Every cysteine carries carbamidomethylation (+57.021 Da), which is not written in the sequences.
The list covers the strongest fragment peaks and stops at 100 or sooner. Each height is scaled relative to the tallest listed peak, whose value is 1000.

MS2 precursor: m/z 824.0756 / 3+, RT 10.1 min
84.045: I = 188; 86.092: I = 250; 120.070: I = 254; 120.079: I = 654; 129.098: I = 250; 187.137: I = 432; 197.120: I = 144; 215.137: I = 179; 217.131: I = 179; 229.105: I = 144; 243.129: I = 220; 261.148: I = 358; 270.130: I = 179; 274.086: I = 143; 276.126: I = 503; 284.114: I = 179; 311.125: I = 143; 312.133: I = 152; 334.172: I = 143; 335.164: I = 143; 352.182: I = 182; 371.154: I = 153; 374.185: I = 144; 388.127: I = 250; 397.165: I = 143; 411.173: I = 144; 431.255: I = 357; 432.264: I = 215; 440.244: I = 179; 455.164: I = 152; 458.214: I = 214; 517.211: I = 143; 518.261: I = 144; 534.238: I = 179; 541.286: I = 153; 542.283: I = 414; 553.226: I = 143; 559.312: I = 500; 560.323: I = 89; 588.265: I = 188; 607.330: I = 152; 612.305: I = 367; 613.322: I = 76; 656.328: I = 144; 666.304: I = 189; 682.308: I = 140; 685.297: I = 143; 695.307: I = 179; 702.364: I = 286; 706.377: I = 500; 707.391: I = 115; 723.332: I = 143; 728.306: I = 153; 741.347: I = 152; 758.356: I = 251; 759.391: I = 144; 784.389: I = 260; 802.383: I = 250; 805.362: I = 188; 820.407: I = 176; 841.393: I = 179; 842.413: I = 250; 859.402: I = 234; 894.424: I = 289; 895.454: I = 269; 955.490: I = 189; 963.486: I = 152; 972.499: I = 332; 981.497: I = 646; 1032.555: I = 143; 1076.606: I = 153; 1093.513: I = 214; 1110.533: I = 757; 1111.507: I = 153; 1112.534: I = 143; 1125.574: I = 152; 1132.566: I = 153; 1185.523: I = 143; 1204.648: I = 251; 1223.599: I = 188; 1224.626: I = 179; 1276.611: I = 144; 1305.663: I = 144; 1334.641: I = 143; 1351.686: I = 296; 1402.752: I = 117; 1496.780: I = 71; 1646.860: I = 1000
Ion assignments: 84.045 imm. E-H2O, 120.079 imm. F, 215.137 b2, 431.255 y4, 542.283 y5-NH3, 559.312 y5, 612.305 y11^2+, 685.297 b7-H2O, 706.377 y6, 741.347 y13-NH3^2+, 784.389 b8-H2O, 802.383 b8, 820.407 y7-NH3, 841.393 b9-H2O, 859.402 b9, 894.424 y8, 955.490 b10-NH3, 963.486 y9-H2O, 972.499 b10, 981.497 y9, 1093.513 y10-NH3, 1110.533 y10, 1223.599 y11, 1334.641 y12-NH3, 1351.686 y12
Suggested sequence: TIQSGDTVGIFQIESGMFQGLNK
Conf.: almost certain, 99%
Competing matches: none found
Calculated mass: 2469.2210 Da
Share of listed intensity explained: 39%
Cleavages seen: 12 of 22
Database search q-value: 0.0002
Protein match: DNA polymerase III subunit alpha (dnaE, P56157)
Protein positions: 630-652
Organism: Helicobacter pylori
Neutral mass: 2469.205 Da

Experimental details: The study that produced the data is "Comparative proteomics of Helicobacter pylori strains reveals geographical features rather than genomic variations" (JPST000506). The protease used was trypsin.